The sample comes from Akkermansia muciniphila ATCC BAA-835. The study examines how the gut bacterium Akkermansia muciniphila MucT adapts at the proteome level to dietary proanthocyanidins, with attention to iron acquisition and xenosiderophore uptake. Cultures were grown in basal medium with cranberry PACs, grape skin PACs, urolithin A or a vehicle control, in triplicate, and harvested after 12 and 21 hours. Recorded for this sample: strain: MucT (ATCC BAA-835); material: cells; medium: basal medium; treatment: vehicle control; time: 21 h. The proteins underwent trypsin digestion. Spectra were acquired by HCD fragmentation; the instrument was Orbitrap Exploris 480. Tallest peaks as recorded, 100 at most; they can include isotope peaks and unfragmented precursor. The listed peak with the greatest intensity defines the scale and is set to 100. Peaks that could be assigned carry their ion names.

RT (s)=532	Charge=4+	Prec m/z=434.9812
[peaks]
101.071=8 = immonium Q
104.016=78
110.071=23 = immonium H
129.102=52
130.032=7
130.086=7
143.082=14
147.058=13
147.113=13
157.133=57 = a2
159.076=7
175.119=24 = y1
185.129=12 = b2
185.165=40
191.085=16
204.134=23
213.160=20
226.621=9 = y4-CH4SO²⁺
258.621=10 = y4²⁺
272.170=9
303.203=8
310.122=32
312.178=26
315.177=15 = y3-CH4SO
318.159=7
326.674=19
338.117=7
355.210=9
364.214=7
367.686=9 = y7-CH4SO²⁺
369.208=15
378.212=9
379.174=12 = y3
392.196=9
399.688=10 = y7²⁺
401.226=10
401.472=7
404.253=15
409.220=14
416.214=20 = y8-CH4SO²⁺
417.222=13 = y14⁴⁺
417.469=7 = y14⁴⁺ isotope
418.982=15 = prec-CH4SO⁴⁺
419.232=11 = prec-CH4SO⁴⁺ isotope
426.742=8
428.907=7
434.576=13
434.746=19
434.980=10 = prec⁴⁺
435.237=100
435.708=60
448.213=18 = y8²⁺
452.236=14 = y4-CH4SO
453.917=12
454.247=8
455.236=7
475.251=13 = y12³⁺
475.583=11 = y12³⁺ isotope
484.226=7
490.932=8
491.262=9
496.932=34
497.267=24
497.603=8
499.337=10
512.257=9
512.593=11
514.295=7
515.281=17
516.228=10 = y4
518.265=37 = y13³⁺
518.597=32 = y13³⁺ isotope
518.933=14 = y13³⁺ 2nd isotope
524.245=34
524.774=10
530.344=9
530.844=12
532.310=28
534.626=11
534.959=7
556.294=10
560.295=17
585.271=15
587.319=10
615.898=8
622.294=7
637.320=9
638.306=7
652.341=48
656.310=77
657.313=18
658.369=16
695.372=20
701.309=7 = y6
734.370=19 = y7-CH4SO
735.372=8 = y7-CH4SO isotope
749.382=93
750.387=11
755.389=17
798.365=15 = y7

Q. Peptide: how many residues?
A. A total of 15 residues.

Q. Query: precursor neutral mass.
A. That works out to 1735.896 Da: (m/z − 1.00728) × 4.

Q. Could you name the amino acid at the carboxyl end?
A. R, that is, arginine.

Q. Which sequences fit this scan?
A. ALEKRPFPPGQHGM[Oxidation]R
Estimated confidence: 99%